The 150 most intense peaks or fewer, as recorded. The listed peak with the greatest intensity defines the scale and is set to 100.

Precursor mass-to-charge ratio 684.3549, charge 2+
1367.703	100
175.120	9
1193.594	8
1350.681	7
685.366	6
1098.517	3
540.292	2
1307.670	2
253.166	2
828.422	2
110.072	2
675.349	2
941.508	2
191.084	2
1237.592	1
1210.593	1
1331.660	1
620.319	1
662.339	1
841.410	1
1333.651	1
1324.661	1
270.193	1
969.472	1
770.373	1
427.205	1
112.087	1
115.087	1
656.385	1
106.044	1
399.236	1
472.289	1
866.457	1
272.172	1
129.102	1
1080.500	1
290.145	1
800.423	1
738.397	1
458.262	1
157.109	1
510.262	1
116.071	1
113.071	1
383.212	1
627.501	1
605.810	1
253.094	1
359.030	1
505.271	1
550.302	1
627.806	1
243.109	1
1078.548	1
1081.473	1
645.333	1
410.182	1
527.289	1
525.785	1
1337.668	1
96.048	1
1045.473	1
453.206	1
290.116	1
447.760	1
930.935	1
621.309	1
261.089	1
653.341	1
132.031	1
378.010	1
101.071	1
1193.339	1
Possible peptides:
#1 LREQATELHDR [secure, 99%]
PTMs: none
Calculated mass: 1366.6953 Da
Precursor mass error: -0.1 ppm
Explained intensity: 80%
Source protein: 3-oxoacyl-[acyl-carrier-protein] reductase FabG (fabG8, A0ABY3Z4Q9)
Position in protein: 38-48
Protein's organism: Streptomyces rimosus
Ion assignments: 101.071 is imm(Q); 110.072 is imm(H); 112.087 is imm(R-NH3); 157.109 is y_1-H2O; 175.120 is y_1; 253.166 is b_2-NH3; 270.193 is b_2; 290.145 is y_2; 399.236 is b_3; 410.182 is y_3-NH3; 427.205 is y_3; 510.262 is b_4-NH3; 527.289 is b_4; 540.292 is y_4; 627.806 is y_10²⁺; 675.349 is precursor-H2O²⁺; 770.373 is y_6; 800.423 is a_7; 828.422 is b_7; 841.410 is y_7; 941.508 is b_8; 969.472 is y_8; 1080.500 is y_9-H2O; 1098.517 is y_9; 1193.594 is b_10; 1237.592 is y_10-NH3; 1367.703 is precursor

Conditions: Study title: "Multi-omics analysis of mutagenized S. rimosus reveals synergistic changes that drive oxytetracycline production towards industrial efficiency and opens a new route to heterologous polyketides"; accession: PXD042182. The biological material was derived from Streptomyces rimosus subsp. rimosus. Sample details: material: cells. Proteins were digested with trypsin. Recorded on Q Exactive HF. Fragment peaks have been charge-reduced to 1+ wherever their charge could be determined.